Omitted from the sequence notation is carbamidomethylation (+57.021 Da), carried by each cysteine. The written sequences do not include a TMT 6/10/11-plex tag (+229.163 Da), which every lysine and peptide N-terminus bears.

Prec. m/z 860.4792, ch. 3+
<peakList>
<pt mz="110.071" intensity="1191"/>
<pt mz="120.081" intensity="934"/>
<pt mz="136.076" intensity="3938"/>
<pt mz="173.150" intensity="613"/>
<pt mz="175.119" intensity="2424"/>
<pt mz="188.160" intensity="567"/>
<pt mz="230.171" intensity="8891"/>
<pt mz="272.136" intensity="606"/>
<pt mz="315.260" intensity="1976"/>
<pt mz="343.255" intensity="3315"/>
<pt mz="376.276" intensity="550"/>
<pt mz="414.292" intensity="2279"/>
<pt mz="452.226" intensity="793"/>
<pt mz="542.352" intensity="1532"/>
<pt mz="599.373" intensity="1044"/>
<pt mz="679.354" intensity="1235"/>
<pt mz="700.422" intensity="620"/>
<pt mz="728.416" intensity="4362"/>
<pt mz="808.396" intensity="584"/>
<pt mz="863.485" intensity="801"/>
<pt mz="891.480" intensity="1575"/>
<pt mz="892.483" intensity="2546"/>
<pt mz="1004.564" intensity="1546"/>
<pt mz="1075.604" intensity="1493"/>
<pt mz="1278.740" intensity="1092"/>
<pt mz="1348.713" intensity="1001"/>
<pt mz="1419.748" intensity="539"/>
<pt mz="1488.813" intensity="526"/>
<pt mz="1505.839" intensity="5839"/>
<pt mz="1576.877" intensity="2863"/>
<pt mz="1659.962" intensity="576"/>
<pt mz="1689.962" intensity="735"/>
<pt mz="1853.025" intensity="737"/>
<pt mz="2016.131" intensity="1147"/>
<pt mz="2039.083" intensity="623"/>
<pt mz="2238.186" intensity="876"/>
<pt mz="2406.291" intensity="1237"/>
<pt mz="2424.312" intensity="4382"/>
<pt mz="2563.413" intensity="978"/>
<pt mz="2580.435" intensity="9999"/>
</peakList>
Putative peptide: LAQGEYIAPEKIENIYNR (99%)
Modified residues: only the fixed ones
Formula: C111[13C]8H189N27[15N]2O34
Calculated mass: 2578.4161 Da
Explained intensity: 51%
Bonds covered: 13 of 17
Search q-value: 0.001
Protein match: Long-chain-fatty-acid--CoA ligase 5 (ACSL5, Q9ULC5)
Location: 547-564
Residues the ladder does not order: P9-E10, K11-I12, N14-I15, Y16-N17
Peak annotations: 136.076 imm Y, 175.119 y1+, 230.171 whole tag, 272.136 y2-NH3+, 315.260 a1+, 343.255 b1+, 414.292 b2+, 452.226 y3+, 542.352 b3+, 599.373 b4+, 679.354 y5+, 700.422 a5+, 728.416 b5+, 808.396 y6+, 863.485 a6+, 891.480 b6+, 1004.564 b7+, 1075.604 b8+, 1278.740 y8+

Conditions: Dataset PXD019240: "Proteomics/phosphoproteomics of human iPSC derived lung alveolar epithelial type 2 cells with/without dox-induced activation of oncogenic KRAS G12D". The sample originates from Homo sapiens. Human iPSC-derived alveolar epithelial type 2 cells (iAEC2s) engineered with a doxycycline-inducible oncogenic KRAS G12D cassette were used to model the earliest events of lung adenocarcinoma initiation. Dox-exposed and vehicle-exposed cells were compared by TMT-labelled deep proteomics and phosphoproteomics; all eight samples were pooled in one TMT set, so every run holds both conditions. The sample: strain: iPSC line with NKX2-1 GFP and SFTPC tdTomato reporters; material: iPSC-derived alveolar epithelial type 2 cells; genotype: doxycycline-inducible KRAS G12D in AAVS1; extract: whole proteome; tmt mix: doxycycline vs vehicle. Protease for the digest: trypsin. The instrument in this experiment was Q Exactive HF-X. Fragments with a clear isotope pattern were recalculated as singly charged ions.